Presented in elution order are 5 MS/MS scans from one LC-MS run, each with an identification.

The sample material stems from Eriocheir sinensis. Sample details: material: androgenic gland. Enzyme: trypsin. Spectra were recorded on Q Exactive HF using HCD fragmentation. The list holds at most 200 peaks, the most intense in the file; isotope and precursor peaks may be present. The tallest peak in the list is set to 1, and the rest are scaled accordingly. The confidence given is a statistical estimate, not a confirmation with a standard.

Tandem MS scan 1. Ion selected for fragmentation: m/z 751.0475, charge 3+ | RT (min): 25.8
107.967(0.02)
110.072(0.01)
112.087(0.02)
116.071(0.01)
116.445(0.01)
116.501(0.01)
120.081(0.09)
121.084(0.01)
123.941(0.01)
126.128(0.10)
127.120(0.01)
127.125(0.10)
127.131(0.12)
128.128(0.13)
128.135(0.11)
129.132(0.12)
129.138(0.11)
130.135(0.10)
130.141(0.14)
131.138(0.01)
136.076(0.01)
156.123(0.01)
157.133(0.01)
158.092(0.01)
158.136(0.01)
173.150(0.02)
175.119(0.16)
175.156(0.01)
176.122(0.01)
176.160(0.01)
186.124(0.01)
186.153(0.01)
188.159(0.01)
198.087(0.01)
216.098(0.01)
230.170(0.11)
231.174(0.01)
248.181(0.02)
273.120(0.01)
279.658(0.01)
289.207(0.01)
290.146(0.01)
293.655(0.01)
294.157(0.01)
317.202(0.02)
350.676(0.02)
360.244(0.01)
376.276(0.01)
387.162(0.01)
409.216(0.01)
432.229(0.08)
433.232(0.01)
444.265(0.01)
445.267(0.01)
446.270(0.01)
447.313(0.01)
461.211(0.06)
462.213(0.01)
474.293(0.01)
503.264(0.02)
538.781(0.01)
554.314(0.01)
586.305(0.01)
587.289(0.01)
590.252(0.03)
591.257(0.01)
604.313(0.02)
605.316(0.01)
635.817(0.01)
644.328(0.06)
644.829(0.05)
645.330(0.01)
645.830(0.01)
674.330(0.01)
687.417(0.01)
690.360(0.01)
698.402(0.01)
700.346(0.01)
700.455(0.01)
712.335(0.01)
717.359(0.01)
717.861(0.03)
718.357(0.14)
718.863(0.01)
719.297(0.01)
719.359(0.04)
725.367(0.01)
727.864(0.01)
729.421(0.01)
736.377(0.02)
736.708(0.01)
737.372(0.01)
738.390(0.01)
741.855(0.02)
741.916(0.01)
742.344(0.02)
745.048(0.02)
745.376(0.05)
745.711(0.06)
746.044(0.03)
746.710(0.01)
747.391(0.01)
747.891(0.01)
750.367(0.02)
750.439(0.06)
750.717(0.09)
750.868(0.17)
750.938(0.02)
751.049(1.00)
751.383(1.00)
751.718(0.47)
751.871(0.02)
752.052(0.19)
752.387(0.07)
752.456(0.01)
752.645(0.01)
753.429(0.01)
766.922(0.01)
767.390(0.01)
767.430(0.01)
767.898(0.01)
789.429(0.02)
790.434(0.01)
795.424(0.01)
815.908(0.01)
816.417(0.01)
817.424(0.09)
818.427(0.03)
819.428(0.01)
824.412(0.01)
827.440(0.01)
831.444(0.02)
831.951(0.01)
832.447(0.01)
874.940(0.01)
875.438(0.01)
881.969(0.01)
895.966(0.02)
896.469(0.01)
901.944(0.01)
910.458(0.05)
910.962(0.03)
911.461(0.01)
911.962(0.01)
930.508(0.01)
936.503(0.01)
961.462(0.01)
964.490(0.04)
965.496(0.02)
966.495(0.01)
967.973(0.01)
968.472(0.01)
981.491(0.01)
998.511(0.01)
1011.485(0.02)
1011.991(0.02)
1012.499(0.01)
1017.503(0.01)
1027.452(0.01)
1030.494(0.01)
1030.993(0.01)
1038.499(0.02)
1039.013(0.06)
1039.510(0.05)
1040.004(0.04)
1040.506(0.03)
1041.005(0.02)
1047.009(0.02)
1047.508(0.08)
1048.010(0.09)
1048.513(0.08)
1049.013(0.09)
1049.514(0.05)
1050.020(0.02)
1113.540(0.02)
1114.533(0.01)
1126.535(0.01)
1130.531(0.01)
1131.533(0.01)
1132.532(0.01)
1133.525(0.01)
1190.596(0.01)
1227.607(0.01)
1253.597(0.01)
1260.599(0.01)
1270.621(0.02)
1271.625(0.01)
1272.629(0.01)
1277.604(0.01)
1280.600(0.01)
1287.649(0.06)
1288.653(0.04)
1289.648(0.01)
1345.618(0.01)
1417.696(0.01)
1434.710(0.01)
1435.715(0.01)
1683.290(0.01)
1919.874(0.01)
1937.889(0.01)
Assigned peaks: Imm-R-NH3 (112.087); Imm-F (120.081); Imm-F isotope (121.084); reporter ion (126.128); reporter ion (127.120); reporter ion (127.125); reporter ion (127.131); reporter ion (128.128); reporter ion (128.135); reporter ion (129.132); reporter ion (129.138); reporter ion (130.135); reporter ion (130.141); reporter ion (131.138); y1-NH3 (158.092); y1 (175.119); y1 isotope (176.122); TN-H2O internal (198.087); TN internal (216.098); intact tag (230.170); intact tag isotope (231.174); y2-NH3 (273.120); a1 (289.207); y2 (290.146); b1 (317.202); y3-NH3 (387.162); b2 (432.229); b2 isotope (433.232); y4 (461.211); y4 isotope (462.213); b3 (503.264); y7++ (538.781); b4-H2O (586.305); y8-NH3++ (587.289); y5 (590.252); y5 isotope (591.257); b4 (604.313); b4 isotope (605.316); y9-NH3++ (635.817); y9++ (644.328); y9++ isotope (644.829); y9++ 2nd isotope (645.330); y9++ 3rd isotope (645.830); a5 (690.360); PNK[+229.1629]E internal (698.402); b5-H2O (700.346); y10++ (717.861); b5 (718.357); y6 (719.297); b5 isotope (719.359); p-H2O+++ (745.048); p-NH3+++ (745.376); p-NH3+++ isotope (745.711); p-NH3+++ 2nd isotope (746.044); p+++ (751.049); p+++ isotope (751.383); p+++ 2nd isotope (751.718); p+++ 3rd isotope (752.052); b10++ (766.922); y11++ (767.390); b10++ isotope (767.430); y11++ isotope (767.898); a6 (789.429); a6 isotope (790.434); y12-NH3++ (815.908); b6 (817.424); b6 isotope (818.427); b6 2nd isotope (819.428); y12++ (824.412); PNK[+229.1629]EE internal (827.440); b11++ (831.444); b11++ isotope (831.951); b11++ 2nd isotope (832.447); y13++ (874.940); y13++ isotope (875.438); b12++ (895.966); b12++ isotope (896.469); y14-NH3++ (901.944); y14++ (910.458); y14++ isotope (910.962); y14++ 2nd isotope (911.461); y14++ 3rd isotope (911.962); a7 (936.503); b7 (964.490); b7 isotope (965.496); b7 2nd isotope (966.495); y15++ (967.973); y15++ isotope (968.472); b14++ (981.491); b15-NH3++ (1030.494); b15-NH3++ isotope (1030.993); b15++ (1039.013); b15++ isotope (1039.510); b15++ 2nd isotope (1040.004); b15++ 3rd isotope (1040.506); y8 (1190.596); y9-NH3 (1270.621); y9-NH3 isotope (1271.625); y9-NH3 2nd isotope (1272.629); y9 (1287.649); y9 isotope (1288.653); y9 2nd isotope (1289.648); y10-NH3 (1417.696); y10 (1434.710); y10 isotope (1435.715)
Sequence: [+229.1629]-SDATNVFPNK[+229.1629]EEGNDR [99%]
Molecular formula: C89[13C]8H153N25[15N]2O34
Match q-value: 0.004
Observed mass: 2250.121 Da

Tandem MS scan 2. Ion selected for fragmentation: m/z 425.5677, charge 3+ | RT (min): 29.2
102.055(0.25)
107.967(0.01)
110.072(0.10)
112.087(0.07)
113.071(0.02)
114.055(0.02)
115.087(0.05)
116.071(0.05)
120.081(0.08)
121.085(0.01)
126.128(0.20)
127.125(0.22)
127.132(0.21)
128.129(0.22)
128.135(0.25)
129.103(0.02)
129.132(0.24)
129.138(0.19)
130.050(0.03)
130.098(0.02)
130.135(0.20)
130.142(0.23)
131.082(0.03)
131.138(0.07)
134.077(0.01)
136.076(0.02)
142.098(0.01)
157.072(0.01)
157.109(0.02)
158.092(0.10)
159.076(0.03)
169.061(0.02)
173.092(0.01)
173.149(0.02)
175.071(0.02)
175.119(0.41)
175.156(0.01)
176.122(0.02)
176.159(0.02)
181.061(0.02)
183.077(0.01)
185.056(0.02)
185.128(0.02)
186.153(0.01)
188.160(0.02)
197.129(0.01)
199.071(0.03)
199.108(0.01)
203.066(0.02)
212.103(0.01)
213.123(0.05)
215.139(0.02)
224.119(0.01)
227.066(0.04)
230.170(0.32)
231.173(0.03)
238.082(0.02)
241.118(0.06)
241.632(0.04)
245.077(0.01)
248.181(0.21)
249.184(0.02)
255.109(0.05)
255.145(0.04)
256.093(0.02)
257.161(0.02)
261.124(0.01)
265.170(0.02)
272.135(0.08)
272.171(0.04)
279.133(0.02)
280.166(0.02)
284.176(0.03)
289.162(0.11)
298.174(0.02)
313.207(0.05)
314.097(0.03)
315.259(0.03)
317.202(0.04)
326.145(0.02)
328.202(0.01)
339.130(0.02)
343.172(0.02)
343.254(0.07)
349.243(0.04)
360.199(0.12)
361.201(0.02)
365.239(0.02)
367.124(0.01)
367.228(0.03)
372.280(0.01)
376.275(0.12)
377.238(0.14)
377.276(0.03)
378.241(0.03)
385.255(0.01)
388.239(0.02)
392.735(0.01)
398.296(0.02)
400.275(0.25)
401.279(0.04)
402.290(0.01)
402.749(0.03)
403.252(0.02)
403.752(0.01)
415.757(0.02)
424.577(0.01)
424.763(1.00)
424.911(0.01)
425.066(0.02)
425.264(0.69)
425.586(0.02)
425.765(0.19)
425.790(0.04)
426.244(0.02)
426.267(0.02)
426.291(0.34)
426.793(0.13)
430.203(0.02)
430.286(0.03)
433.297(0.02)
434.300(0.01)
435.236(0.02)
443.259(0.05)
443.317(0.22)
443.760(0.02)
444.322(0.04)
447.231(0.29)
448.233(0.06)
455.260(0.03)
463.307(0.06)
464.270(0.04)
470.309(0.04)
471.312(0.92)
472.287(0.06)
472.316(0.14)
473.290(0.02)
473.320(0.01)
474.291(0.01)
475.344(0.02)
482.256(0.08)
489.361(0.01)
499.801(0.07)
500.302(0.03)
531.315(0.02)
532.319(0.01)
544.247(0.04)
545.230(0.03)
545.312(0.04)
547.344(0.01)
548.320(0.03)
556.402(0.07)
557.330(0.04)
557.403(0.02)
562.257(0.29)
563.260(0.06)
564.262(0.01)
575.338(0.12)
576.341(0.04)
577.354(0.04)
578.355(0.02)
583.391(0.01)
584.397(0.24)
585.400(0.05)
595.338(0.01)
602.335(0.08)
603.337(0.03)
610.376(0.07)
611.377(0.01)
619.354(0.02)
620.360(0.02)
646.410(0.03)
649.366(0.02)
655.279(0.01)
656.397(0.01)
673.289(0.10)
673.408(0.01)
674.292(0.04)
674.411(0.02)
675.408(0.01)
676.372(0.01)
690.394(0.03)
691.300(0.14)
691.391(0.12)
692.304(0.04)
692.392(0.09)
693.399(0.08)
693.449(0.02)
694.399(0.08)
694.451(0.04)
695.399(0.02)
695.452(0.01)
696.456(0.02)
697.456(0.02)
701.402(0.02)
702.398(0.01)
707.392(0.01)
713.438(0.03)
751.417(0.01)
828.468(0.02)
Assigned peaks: Imm-E (102.055); Imm-R-NH3 (112.087); reporter ion (126.128); reporter ion (127.125); reporter ion (127.132); reporter ion (128.129); reporter ion (128.135); reporter ion (129.132); reporter ion (129.138); reporter ion (130.135); reporter ion (130.142); SA-CO internal (131.082); reporter ion (131.138); y1-H2O (157.109); y1-NH3 (158.092); SA internal (159.076); DS-CO internal (175.071); y1 (175.119); y1 isotope (176.122); DS-H2O internal (185.056); AI internal (185.128); DS internal (203.066); y4++ (224.119); ED-H2O internal (227.066); intact tag (230.170); intact tag isotope (231.173); ED internal (245.077); y2-NH3 (272.135); y2 (289.162); a1 (315.259); y3-NH3 (343.172); b1 (343.254); y3 (360.199); y3 isotope (361.201); a2 (372.280); b2 (400.275); b2 isotope (401.279); y4-NH3 (430.203); a3 (443.317); a3 isotope (444.322); y4 (447.231); y4 isotope (448.233); b3 (471.312); b3 isotope (472.316); b3 2nd isotope (473.320); y5-H2O (544.247); y5-NH3 (545.230); a4 (556.402); a4 isotope (557.403); y5 (562.257); y5 isotope (563.260); y5 2nd isotope (564.262); b4 (584.397); b4 isotope (585.400); y6-H2O (673.289); y6-H2O isotope (674.292); y6 (691.300); y6 isotope (692.304); b5 (713.438); b6 (828.468)
Sequence: [+229.1629]-LGAIEDSANR [99%]
Molecular formula: C50[13C]4H92N15[15N]O19
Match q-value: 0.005
Observed mass: 1273.681 Da

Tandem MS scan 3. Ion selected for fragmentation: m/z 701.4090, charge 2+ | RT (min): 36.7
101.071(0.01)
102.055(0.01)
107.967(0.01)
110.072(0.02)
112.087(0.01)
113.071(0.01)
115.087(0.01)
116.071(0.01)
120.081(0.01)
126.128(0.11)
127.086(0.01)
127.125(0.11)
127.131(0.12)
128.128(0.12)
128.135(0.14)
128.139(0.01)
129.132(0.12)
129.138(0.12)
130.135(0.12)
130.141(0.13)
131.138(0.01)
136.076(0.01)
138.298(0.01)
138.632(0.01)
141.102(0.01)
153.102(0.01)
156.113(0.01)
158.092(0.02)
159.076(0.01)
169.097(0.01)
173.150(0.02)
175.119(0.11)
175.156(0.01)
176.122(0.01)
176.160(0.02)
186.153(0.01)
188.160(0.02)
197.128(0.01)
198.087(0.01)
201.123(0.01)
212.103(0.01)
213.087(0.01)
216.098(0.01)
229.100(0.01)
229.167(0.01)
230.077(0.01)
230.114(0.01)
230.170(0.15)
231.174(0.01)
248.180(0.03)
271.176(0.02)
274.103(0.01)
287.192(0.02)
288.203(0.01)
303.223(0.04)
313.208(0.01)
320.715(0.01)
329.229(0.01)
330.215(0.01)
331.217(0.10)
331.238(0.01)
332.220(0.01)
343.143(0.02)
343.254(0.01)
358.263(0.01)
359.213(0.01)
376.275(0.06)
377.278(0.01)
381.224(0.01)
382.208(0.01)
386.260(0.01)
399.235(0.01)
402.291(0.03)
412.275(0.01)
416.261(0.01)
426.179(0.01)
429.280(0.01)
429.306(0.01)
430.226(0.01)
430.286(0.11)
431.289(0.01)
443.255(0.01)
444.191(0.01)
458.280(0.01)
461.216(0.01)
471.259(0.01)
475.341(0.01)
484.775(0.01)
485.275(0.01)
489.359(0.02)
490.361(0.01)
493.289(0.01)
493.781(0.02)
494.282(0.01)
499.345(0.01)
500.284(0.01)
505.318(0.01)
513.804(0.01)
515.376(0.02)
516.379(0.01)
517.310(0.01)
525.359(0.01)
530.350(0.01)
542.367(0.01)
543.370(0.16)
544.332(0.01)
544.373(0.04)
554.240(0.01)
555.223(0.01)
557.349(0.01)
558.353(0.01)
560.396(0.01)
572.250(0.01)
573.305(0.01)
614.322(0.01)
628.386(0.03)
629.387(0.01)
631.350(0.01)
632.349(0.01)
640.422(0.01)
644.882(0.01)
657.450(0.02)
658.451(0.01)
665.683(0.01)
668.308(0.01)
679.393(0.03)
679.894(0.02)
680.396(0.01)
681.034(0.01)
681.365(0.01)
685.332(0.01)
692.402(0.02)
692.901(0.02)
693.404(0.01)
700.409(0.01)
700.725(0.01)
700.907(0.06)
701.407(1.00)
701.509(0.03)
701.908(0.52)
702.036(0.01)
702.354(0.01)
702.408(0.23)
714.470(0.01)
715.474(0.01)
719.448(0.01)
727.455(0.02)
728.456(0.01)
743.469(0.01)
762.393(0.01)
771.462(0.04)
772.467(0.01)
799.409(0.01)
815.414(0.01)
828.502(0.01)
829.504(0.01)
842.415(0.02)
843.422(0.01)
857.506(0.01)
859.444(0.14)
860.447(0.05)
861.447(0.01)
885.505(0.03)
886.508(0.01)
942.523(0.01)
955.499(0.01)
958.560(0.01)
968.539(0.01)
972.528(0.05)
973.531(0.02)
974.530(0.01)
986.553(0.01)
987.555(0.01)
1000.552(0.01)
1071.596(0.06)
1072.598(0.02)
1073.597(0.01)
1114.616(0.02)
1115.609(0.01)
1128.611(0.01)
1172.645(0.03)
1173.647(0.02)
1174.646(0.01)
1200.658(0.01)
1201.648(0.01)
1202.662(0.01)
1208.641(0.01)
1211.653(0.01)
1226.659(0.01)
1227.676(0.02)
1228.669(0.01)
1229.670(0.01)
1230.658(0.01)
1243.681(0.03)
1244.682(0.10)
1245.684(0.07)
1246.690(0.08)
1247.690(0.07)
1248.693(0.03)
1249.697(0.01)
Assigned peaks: Imm-Q (101.071); Imm-R-NH3 (112.087); reporter ion (126.128); reporter ion (127.125); reporter ion (127.131); reporter ion (128.128); reporter ion (128.135); reporter ion (128.139); reporter ion (129.132); reporter ion (129.138); reporter ion (130.135); reporter ion (130.141); reporter ion (131.138); y1-NH3 (158.092); y1 (175.119); y1 isotope (176.122); NT-H2O internal (198.087); TQ-H2O internal (212.103); NT internal (216.098); PM internal (229.100); TQ internal (230.114); intact tag (230.170); intact tag isotope (231.174); y2-NH3 (271.176); y2 (288.203); a1 (303.223); b1 (331.217); b1 isotope (332.220); PMN internal (343.143); y3-NH3 (399.235); a2 (402.291); b2-H2O (412.275); y3 (416.261); y7++ (430.226); b2 (430.286); b2 isotope (431.289); PMNT internal (444.191); y4-NH3 (500.284); a3 (515.376); a3 isotope (516.379); y4 (517.310); b3-H2O (525.359); b3 (543.370); b3 isotope (544.373); PMNTQ internal (572.250); y5-NH3 (614.322); y5 (631.350); y5 isotope (632.349); b4 (640.422); PMNTQI internal (685.332); p-H2O++ (692.402); p-H2O++ isotope (692.901); p-H2O++ 2nd isotope (693.404); p++ (701.407); p++ isotope (701.908); p++ 2nd isotope (702.408); a5 (743.469); y6 (762.393); b5 (771.462); b5 isotope (772.467); y7-NH3 (842.415); y7-NH3 isotope (843.422); a6 (857.506); y7 (859.444); y7 isotope (860.447); y7 2nd isotope (861.447); b6 (885.505); b6 isotope (886.508); y8-NH3 (955.499); a7 (958.560); b7-H2O (968.539); y8 (972.528); y8 isotope (973.531); y8 2nd isotope (974.530); b7 (986.553); b7 isotope (987.555); y9 (1071.596); y9 isotope (1072.598); y9 2nd isotope (1073.597); b8 (1114.616)
Sequence: [+229.1629]-TVLPMNTQIR [99%]
Molecular formula: C58[13C]4H109N16[15N]O17S
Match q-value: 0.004
Observed mass: 1400.803 Da

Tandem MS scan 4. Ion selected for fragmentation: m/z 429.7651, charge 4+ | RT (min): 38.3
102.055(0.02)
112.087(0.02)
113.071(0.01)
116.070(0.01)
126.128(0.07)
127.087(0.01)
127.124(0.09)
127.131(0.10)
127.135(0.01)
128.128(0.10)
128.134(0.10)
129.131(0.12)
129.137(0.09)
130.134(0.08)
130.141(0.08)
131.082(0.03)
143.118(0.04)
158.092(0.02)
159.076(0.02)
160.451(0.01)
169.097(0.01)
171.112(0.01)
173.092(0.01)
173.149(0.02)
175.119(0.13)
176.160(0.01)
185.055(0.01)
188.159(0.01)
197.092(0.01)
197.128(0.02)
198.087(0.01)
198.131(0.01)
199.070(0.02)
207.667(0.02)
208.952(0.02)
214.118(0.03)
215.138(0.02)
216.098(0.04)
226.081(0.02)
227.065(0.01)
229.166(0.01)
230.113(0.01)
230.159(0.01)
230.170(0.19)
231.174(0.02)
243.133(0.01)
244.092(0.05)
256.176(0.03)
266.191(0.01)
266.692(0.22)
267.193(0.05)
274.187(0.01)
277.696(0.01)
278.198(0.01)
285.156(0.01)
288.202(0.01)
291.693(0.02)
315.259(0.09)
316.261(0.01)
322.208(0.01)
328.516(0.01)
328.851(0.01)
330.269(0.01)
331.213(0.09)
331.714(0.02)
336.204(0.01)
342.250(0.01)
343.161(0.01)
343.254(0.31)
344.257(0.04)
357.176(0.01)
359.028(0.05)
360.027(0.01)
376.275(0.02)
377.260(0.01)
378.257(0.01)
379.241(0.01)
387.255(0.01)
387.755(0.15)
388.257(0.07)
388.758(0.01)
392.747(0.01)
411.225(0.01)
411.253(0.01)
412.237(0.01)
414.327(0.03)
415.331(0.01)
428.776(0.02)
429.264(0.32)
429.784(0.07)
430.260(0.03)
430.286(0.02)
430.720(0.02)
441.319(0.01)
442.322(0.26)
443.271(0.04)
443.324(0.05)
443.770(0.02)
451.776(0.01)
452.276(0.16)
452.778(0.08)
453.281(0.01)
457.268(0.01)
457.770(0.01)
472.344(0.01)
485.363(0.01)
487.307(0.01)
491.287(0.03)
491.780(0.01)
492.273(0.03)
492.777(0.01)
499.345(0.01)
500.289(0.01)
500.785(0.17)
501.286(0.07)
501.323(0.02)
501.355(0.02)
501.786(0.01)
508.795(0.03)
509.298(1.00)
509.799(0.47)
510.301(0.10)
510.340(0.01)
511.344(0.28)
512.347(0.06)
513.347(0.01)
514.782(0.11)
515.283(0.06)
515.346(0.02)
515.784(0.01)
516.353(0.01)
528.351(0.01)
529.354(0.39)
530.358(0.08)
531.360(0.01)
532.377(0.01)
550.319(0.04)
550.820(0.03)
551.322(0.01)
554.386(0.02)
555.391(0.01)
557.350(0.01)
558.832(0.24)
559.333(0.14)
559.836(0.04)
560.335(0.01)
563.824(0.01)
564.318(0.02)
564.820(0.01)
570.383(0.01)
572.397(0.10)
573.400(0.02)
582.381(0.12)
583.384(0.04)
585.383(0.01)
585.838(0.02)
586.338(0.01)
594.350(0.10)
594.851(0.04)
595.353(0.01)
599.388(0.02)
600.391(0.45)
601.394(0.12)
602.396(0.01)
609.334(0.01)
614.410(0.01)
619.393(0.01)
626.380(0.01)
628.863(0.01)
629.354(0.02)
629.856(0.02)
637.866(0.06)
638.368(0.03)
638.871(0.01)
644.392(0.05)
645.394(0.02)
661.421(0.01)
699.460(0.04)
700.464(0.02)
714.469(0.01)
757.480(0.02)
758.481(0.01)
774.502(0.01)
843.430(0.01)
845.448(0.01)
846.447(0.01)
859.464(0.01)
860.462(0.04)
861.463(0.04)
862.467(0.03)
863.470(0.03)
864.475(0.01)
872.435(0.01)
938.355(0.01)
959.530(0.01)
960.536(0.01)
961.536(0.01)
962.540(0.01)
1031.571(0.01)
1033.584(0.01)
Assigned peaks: Imm-E (102.055); Imm-R-NH3 (112.087); reporter ion (126.128); reporter ion (127.124); reporter ion (127.131); reporter ion (127.135); reporter ion (128.128); reporter ion (128.134); reporter ion (129.131); reporter ion (129.137); reporter ion (130.134); reporter ion (130.141); SA-CO internal (131.082); AV-CO internal (143.118); y1-NH3 (158.092); SA internal (159.076); AV internal (171.112); y1 (175.119); VN internal (214.118); EI-CO internal (215.138); NE-CO internal (216.098); NE-H2O internal (226.081); intact tag (230.170); intact tag isotope (231.174); EI internal (243.133); NE internal (244.092); y2++ (266.692); y2++ isotope (267.193); AVN internal (285.156); a1 (315.259); a1 isotope (316.261); y3-H2O++ (322.208); y3++ (331.213); y3++ isotope (331.714); VNE internal (343.161); b1 (343.254); b1 isotope (344.257); NEI internal (357.176); y4-NH3++ (379.241); y4++ (387.755); y4++ isotope (388.257); y4++ 2nd isotope (388.758); a2 (414.327); a2 isotope (415.331); b2 (442.322); y5-H2O++ (443.271); b2 isotope (443.324); y5-H2O++ isotope (443.770); y5++ (452.276); y5++ isotope (452.778); y5++ 2nd isotope (453.281); EK[+229.1629] internal (487.307); y6-H2O++ (500.289); y6-NH3++ (500.785); y6-NH3++ isotope (501.286); a3 (501.355); y6-NH3++ 2nd isotope (501.786); y6++ (509.298); y6++ isotope (509.799); y6++ 2nd isotope (510.301); b3-H2O (511.344); b3-H2O isotope (512.347); b3-H2O 2nd isotope (513.347); y2-NH3 (515.346); y2-NH3 isotope (516.353); b3 (529.354); b3 isotope (530.358); b3 2nd isotope (531.360); y2 (532.377); y7-NH3++ (550.319); y7-NH3++ isotope (550.820); y7-NH3++ 2nd isotope (551.322); y7++ (558.832); y7++ isotope (559.333); y7++ 2nd isotope (559.836); y7++ 3rd isotope (560.335); a4 (572.397); a4 isotope (573.400); b4-H2O (582.381); b4-H2O isotope (583.384); y8-NH3++ (585.838); y8-NH3++ isotope (586.338); y8++ (594.350); y8++ isotope (594.851); y8++ 2nd isotope (595.353); b4 (600.391); b4 isotope (601.394); b4 2nd isotope (602.396); y9-H2O++ (628.863); y9-NH3++ (629.354); y9-NH3++ isotope (629.856); y9++ (637.866); y9++ isotope (638.368); y9++ 2nd isotope (638.871); y3-NH3 (644.392); y3-NH3 isotope (645.394); y3 (661.421); b5 (699.460); b5 isotope (700.464); y4-NH3 (757.480); y4-NH3 isotope (758.481); y4 (774.502)
Sequence: [+229.1629]-LVSAVNEIEK[+229.1629]R [99%]
Molecular formula: C70[13C]8H136N18[15N]2O22
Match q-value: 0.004
Observed mass: 1715.031 Da

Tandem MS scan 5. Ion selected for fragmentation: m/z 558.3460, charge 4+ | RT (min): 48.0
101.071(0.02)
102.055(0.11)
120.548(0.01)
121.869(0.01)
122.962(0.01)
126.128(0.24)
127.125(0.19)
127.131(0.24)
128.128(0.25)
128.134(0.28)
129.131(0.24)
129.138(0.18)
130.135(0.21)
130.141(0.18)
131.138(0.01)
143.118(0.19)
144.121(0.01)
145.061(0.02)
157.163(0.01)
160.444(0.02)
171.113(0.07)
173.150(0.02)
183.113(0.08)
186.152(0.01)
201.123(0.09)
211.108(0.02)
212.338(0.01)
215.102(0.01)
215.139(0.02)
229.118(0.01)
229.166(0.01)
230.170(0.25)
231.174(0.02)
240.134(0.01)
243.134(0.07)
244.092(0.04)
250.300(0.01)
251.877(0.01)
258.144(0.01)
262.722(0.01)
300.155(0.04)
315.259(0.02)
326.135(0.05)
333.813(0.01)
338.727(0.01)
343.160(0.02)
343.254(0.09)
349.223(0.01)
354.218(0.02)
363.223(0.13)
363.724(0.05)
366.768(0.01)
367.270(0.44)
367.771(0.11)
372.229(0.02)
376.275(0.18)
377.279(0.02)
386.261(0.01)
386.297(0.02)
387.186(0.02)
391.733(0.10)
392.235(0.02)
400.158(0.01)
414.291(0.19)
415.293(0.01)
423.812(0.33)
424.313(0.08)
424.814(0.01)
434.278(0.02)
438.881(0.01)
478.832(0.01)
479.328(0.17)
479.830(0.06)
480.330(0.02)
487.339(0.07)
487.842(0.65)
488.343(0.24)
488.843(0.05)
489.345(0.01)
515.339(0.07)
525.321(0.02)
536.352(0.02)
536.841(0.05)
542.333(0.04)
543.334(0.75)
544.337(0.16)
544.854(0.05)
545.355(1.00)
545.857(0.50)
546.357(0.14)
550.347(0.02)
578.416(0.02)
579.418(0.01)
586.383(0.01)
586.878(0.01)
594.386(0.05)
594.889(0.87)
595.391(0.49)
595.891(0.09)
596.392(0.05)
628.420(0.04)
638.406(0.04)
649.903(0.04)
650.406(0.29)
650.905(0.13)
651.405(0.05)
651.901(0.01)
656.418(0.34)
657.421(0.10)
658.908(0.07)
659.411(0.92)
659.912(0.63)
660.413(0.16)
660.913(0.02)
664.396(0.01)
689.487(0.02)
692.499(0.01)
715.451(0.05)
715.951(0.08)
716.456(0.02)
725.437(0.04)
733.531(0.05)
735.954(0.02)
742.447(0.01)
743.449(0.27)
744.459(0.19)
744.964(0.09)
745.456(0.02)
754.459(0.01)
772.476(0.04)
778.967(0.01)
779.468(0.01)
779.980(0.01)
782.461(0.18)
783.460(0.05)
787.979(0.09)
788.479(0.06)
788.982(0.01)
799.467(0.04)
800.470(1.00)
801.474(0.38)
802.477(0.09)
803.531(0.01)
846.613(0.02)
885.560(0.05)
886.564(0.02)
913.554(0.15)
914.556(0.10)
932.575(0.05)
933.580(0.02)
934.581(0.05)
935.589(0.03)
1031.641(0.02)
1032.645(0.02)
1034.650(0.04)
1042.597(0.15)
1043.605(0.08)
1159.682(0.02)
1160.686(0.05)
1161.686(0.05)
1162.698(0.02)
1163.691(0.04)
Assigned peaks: Imm-Q (101.071); Imm-E (102.055); reporter ion (126.128); reporter ion (127.125); reporter ion (127.131); reporter ion (128.128); reporter ion (128.134); reporter ion (129.131); reporter ion (129.138); reporter ion (130.135); reporter ion (130.141); reporter ion (131.138); GI-CO internal (143.118); GI-CO internal isotope (144.121); SG internal (145.061); GI internal (171.113); LS-H2O internal (183.113); LS internal (201.123); EV-H2O internal (211.108); VD internal (215.102); EL-CO internal (215.139); EV internal (229.118); intact tag (230.170); intact tag isotope (231.174); LSG-H2O internal (240.134); EL internal (243.134); DQ internal (244.092); LSG internal (258.144); GIE internal (300.155); a1 (315.259); VDQ internal (343.160); b1 (343.254); y2++ (367.270); y2++ isotope (367.771); y1 (376.275); y1 isotope (377.279); a2 (386.297); ELSG internal (387.186); b2 (414.291); b2 isotope (415.293); y3++ (423.812); y3++ isotope (424.313); y3++ 2nd isotope (424.814); y4-NH3++ (479.328); y4-NH3++ isotope (479.830); y4-NH3++ 2nd isotope (480.330); y4++ (487.842); y4++ isotope (488.343); y4++ 2nd isotope (488.843); y4++ 3rd isotope (489.345); a3 (515.339); b3-H2O (525.321); y5-H2O++ (536.352); y5-NH3++ (536.841); b3 (543.334); b3 isotope (544.337); y5++ (545.355); y5++ isotope (545.857); y5++ 2nd isotope (546.357); y6++ (594.889); y6++ isotope (595.391); y6++ 2nd isotope (595.891); y6++ 3rd isotope (596.392); a4 (628.420); b4-H2O (638.406); y7-H2O++ (650.406); y7-H2O++ isotope (650.905); y7-H2O++ 2nd isotope (651.405); y7-H2O++ 3rd isotope (651.901); b4 (656.418); b4 isotope (657.421); y7++ (659.411); y7++ isotope (659.912); y7++ 2nd isotope (660.413); y7++ 3rd isotope (660.913); a5 (715.451); y8++ (715.951); y8++ isotope (716.456); b5-H2O (725.437); y2 (733.531); y9-NH3++ (735.954); b5 (743.449); b5 isotope (744.459); b5 2nd isotope (745.456); a6 (772.476); y10-H2O++ (778.967); y10-H2O++ isotope (779.468); b6-H2O (782.461); b6-H2O isotope (783.460); y10++ (787.979); y10++ isotope (788.479); y10++ 2nd isotope (788.982); b6 (800.470); b6 isotope (801.474); b6 2nd isotope (802.477); y3 (846.613); a7 (885.560); a7 isotope (886.564); b7 (913.554); b7 isotope (914.556); b8 (1042.597); b8 isotope (1043.605)
Sequence: [+229.1629]-LAELSGIEVDQIK[+229.1629]K[+229.1629] [99%]
Molecular formula: C92[13C]12H179N20[15N]3O29
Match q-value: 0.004
Observed mass: 2229.355 Da